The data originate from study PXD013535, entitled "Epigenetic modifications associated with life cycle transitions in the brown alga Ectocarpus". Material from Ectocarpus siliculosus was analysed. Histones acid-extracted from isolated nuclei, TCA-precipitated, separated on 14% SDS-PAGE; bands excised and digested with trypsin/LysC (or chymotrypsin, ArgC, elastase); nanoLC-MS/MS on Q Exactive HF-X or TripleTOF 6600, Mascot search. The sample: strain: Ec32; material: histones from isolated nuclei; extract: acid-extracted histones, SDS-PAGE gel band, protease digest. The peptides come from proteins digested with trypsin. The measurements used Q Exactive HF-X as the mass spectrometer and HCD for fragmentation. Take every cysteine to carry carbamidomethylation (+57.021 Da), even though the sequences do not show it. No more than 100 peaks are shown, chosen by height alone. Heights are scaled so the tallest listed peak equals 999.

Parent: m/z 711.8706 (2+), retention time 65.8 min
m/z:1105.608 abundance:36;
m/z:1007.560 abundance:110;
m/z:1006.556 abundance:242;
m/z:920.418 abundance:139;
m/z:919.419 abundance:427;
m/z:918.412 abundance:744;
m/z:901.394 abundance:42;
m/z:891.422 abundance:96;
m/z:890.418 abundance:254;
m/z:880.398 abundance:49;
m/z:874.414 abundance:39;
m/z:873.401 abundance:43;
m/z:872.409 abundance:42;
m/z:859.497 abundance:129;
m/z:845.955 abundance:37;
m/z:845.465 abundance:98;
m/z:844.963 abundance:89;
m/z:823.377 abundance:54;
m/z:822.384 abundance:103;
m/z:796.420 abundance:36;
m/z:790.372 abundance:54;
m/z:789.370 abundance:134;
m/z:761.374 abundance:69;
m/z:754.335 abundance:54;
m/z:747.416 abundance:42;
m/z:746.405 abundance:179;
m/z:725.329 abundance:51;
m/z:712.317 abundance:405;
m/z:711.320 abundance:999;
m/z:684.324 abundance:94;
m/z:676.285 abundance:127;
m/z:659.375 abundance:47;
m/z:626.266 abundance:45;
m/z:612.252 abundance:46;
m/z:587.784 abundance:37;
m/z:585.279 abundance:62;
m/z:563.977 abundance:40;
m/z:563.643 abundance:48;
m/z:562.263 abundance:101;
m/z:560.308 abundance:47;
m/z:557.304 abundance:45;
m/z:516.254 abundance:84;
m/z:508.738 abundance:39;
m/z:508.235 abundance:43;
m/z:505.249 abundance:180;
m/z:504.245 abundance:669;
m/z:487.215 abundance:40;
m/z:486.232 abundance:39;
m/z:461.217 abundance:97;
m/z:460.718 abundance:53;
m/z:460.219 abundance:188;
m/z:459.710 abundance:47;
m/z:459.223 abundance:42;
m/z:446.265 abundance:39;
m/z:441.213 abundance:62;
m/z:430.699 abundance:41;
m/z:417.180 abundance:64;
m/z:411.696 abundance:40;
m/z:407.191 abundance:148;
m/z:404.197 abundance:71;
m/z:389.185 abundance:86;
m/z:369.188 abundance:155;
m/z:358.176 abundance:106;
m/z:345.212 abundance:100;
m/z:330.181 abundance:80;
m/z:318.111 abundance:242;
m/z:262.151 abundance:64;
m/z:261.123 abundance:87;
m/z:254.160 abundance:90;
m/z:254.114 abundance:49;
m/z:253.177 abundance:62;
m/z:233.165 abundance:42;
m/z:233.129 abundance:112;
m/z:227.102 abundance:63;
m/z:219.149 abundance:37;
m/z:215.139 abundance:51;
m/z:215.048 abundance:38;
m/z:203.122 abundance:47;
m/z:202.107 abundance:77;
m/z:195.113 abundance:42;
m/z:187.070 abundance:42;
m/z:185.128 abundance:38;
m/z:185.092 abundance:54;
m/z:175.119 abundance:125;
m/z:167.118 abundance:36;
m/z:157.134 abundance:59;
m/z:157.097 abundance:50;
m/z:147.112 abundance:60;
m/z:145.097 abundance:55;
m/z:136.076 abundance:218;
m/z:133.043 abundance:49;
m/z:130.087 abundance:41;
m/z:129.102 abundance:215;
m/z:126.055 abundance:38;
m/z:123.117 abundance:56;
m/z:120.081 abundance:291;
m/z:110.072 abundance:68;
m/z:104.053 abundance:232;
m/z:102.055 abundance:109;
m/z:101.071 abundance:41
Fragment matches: M immonium 104.053; F immonium 120.081; y1-H2O 129.102; y1-NH3 130.087; y1 147.112; b2 187.070; b3 318.111; y3 345.212; a4 389.185; b4 417.180; y4 446.265; y5 560.308; y6 659.375; y7 746.405; y8 859.497; y9 1006.556; y9 13C 1007.560; y10 1105.608
What it could be: {"ADMVFISVNTPTK": "confident, 99%"}
Monoisotopic mass: 1421.7225 Da; Share of listed intensity explained: 20%; Bond coverage: 10 of 12; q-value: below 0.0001; From protein: UDP-glucose 6-dehydrogenase (UGD, D7FGR7); Residues: 73-85; Species: Ectocarpus siliculosus; Precursor neutral mass: 1421.727 Da